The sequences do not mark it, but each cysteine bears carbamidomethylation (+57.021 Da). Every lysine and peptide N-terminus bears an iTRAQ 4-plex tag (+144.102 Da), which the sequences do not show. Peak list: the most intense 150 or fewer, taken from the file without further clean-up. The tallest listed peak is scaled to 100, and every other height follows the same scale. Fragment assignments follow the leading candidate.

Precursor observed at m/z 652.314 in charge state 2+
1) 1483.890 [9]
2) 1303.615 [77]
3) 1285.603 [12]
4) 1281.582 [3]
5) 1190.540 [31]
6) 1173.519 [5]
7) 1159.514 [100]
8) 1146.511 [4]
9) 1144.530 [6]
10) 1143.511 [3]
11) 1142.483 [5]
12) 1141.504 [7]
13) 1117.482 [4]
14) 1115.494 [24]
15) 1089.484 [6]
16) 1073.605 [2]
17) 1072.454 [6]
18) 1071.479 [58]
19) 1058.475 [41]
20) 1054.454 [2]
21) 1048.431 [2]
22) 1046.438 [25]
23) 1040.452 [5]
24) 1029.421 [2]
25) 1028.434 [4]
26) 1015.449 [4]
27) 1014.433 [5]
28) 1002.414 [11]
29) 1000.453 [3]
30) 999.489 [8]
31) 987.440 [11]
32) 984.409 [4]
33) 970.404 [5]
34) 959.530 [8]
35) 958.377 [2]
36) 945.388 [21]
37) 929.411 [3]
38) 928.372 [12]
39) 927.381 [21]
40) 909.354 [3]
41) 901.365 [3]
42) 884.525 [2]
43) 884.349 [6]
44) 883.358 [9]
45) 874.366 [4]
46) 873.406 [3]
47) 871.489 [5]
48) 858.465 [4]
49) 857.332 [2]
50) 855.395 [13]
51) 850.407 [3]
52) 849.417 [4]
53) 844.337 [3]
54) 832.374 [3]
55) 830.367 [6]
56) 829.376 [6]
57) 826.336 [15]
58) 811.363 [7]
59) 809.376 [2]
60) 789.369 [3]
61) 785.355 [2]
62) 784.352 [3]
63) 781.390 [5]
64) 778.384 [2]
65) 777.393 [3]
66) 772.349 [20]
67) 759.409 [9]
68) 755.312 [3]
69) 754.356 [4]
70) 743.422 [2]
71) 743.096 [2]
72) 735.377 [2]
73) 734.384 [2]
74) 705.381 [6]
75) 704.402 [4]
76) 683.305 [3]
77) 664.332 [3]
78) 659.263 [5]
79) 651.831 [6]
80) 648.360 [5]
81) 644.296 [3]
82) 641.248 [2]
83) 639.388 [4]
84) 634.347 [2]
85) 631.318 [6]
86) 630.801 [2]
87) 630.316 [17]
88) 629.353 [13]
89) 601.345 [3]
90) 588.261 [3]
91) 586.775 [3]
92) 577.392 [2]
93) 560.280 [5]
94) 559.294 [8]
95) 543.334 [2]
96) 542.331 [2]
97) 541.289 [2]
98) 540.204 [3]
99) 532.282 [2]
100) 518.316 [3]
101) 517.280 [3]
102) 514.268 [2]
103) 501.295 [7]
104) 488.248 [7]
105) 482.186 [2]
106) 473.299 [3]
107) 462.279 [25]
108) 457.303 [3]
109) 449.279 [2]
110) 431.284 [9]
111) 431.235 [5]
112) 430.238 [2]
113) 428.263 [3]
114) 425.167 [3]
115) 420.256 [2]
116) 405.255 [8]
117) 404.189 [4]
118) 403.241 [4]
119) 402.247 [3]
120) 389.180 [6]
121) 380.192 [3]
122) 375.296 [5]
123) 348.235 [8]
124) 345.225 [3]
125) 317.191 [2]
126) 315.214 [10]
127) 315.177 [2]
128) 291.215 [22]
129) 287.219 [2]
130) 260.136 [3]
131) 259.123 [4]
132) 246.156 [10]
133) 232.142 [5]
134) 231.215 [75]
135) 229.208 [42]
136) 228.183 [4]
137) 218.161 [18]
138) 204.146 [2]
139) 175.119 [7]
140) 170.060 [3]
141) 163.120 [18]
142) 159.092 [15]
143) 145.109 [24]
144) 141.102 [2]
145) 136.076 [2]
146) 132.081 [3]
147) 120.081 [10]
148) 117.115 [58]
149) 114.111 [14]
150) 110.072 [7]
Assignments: 114.11 reporter, 117.12 reporter, 120.08 immonium F, 145.11 intact tag, 218.16 a1, 246.16 b1, 317.19 b2, 403.24 a3, 431.24 b3, 514.27 b4-H2O, 532.28 b4, 588.26 y5, 772.35 y7, 855.40 y8-H2O, 873.41 y8, 970.40 y9-NH3, 987.44 y9, 1040.45 y10-H2O, 1054.45 b9-NH3, 1058.48 y10, 1071.48 b9, 1303.62 prec
Best candidate: TANTPSAFDTL with a sodium ion in place of a proton (+21.982 Da); the site is not settled (strong)
From protein: TraG (traG, D5K9J8)
Organism: Neisseria gonorrhoeae

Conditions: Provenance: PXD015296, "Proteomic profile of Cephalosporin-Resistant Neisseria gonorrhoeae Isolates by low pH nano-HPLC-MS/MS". Source species: Neisseria gonorrhoeae. Recorded for this sample: material: cells; medium: GC agar; time: 20 h growth; extract: whole-cell lysate, tryptic peptides; itraq channels: reference strain ATCC 49226 (114) and three cephalosporin-resistant clinical isolates (115, 116, 117). Digested with trypsin. MS instrument: Q Exactive.